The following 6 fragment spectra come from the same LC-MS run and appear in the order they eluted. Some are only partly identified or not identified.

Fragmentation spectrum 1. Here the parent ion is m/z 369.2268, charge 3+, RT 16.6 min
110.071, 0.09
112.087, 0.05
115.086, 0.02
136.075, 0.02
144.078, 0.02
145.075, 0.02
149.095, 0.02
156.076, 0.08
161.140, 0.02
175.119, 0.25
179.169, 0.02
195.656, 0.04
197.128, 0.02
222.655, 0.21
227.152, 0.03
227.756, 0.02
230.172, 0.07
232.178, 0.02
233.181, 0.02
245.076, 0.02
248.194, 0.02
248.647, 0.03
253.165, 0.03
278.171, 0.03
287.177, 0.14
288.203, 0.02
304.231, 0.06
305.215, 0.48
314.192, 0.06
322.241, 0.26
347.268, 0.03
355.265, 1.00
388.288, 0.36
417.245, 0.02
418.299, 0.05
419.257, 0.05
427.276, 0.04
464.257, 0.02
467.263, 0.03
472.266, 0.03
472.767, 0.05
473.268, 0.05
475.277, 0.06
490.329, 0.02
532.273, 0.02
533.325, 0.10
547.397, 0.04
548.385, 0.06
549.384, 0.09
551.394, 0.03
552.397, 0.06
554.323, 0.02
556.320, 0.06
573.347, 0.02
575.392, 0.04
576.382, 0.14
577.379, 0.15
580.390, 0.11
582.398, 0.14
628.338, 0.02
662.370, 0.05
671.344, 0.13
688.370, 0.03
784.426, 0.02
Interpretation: no confident match

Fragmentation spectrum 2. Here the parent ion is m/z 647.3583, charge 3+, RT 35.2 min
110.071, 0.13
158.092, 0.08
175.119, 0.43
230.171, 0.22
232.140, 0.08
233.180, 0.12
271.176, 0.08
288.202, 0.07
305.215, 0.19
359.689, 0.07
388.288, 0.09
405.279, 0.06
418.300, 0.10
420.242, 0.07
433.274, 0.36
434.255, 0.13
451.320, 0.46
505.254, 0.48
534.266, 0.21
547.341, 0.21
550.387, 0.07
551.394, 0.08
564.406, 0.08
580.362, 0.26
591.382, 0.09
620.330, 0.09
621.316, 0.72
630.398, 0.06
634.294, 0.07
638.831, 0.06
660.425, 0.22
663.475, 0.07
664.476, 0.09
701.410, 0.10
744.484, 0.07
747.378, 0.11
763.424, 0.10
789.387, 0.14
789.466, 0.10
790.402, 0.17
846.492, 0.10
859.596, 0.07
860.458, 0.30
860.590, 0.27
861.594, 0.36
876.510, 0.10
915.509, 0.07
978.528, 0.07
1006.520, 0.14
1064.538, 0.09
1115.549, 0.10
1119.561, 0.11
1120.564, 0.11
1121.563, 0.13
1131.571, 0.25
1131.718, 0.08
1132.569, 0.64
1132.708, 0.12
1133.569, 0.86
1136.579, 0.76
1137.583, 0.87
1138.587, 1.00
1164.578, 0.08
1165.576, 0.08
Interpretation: no reliable match

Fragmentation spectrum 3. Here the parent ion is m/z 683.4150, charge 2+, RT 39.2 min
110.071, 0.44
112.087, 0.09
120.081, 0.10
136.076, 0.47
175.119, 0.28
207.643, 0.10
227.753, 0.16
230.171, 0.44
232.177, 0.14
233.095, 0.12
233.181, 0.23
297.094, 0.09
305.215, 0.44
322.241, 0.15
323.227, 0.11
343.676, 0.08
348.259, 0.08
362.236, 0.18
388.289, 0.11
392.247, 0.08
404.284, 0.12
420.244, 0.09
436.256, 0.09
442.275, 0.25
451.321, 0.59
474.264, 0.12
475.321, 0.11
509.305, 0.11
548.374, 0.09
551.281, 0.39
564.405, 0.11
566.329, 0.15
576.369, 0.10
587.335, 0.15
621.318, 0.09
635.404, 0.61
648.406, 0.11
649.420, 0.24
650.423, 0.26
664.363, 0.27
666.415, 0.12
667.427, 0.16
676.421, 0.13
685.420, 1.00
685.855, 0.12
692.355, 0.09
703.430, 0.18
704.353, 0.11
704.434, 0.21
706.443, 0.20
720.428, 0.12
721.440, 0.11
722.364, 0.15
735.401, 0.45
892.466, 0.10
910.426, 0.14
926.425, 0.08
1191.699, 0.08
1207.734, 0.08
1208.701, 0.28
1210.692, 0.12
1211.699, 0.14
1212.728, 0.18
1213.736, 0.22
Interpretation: unidentified

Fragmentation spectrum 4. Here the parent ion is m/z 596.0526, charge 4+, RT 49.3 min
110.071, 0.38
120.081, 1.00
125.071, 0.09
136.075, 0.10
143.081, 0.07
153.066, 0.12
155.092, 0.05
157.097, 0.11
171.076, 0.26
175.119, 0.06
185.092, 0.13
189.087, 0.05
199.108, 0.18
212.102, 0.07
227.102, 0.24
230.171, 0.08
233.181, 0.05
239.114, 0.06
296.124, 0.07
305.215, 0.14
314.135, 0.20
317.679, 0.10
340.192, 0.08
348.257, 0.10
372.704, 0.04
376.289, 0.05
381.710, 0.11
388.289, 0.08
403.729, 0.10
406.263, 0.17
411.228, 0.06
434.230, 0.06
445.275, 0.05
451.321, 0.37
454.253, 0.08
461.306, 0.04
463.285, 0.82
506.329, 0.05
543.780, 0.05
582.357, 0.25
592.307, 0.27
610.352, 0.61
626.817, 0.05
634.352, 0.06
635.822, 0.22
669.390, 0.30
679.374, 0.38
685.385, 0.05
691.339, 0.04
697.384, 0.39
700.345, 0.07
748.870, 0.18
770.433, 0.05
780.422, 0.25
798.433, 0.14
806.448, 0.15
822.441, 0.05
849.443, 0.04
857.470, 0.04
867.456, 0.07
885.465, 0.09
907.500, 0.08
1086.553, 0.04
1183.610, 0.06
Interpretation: unassigned

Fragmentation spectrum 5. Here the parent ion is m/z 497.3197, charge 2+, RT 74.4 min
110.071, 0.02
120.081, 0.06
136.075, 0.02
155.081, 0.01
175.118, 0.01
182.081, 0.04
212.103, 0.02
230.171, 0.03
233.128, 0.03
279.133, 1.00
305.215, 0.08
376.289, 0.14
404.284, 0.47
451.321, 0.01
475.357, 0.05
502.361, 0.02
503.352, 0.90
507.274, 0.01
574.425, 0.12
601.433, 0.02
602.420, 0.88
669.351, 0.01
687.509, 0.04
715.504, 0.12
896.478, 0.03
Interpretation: no reliable match

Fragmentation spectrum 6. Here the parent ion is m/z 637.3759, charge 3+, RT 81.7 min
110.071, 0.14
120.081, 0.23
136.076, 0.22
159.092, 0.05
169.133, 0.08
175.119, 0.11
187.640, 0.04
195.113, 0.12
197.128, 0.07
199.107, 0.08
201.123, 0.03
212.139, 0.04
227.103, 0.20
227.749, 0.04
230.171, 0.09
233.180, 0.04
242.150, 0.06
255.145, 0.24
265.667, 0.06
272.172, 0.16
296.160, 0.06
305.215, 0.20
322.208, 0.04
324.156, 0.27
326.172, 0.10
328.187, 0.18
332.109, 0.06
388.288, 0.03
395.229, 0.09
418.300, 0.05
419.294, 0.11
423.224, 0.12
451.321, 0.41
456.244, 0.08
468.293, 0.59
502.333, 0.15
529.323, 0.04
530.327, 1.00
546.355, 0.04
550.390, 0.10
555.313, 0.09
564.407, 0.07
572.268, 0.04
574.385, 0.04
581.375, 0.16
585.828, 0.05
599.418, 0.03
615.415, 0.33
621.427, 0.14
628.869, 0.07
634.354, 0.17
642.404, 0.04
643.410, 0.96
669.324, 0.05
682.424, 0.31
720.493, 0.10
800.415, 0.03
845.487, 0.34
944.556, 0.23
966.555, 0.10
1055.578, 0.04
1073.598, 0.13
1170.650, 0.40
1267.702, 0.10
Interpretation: (tmtpro)-PQLPPEVYTIPVPR (probable, 90%)
Identified fragments: {"136.076": "Y immonium", "169.133": "int(PV-CO)", "175.119": "y_1", "195.113": "int(PP)", "197.128": "int(PV)", "199.107": "int(PE-CO)", "227.103": "int(PE)", "242.150": "int(QL)", "255.145": "y_2-NH3", "272.172": "y_2", "305.215": "tag ion", "324.156": "int(PPE)", "326.172": "int(PEV)", "423.224": "int(PPEV)", "468.293": "y_4", "502.333": "a_2", "530.327": "b_2", "581.375": "y_5", "585.828": "y_10++", "615.415": "a_3", "634.354": "y_11++", "643.410": "b_3", "682.424": "y_6", "845.487": "y_7", "944.556": "y_8", "966.555": "b_6", "1055.578": "y_9-H2O", "1073.598": "y_9", "1170.650": "y_10", "1267.702": "y_11"}

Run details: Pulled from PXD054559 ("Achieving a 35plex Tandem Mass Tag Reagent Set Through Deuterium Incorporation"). organism=Homo sapiens. The sample: material: cells. The peptides come from proteins digested with trypsin. Fragmentation: HCD.